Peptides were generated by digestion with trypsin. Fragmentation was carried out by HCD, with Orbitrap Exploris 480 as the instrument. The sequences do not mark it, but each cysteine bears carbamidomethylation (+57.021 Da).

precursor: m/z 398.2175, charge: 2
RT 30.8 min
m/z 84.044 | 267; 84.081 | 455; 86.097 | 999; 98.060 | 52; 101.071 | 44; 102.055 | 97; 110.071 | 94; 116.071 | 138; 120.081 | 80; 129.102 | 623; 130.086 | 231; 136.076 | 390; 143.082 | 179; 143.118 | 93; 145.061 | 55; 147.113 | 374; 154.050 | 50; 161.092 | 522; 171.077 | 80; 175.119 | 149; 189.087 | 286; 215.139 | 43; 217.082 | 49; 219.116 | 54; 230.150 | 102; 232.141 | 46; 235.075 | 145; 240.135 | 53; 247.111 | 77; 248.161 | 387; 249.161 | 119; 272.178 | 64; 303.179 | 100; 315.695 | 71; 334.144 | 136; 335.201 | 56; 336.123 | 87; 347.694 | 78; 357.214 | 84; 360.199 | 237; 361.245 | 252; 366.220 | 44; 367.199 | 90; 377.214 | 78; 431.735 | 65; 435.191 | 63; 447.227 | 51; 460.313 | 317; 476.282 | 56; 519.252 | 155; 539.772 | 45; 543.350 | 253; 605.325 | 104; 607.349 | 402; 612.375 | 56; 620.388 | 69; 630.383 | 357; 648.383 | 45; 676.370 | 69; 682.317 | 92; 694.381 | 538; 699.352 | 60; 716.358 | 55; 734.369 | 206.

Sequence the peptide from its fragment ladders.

The precursor is at m/z 398.2175, its charge is 2+, and its neutral mass is 794.420 Da.

Stepping through the y ions from the C-terminus, beginning from water plus a proton (19.018):
y1 147.113: +128.095 = K
y2 248.161: +101.048 = T
y3 361.245: +113.084 = L/I
y4 460.313: +99.068 = V
y5 607.349: +147.036 = M(+15.99)
y6 694.381: +87.032 = S
Last y ion to whole peptide (MH+): 101.05 = T

b ladder, read from the N-terminal end, beginning with a proton (1.007):
b2 189.087: +188.080 = a gap consistent with G + M, or S + T
b3 336.123: +147.036 = M(+15.99)
b4 435.191: +99.068 = V
Taking water and the last b ion from MH+ leaves 342.23 = a gap that this step does not resolve

The matched peptide is TSM(ox)VLTK, calculated mass 794.421 Da. The mass differences alone cannot distinguish L from I.

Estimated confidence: near certain, 99%
Peak assignments:
  84.08 imm. K-NH3
  86.10 imm. L/I
  129.10 y1-H2O
  130.09 y1-NH3
  147.11 y1
  161.09 a2
  171.08 b2-H2O
  189.09 b2
  215.14 LT internal
  219.12 M(ox)V-CO internal
  230.15 y2-H2O
  235.08 SM(ox) internal
  247.11 M(ox)V internal
  248.16 y2
  315.70 y6-CH4SO^2+
  334.14 SM(ox)V internal
  336.12 b3
  347.69 y6^2+
  360.20 M(ox)VL internal
  361.25 y3
  366.22 p-CH4SO^2+
  435.19 b4
  447.23 SM(ox)VL internal
  460.31 y4
  543.35 y5-CH4SO
  607.35 y5
  630.38 y6-CH4SO
  676.37 y6-H2O
  694.38 y6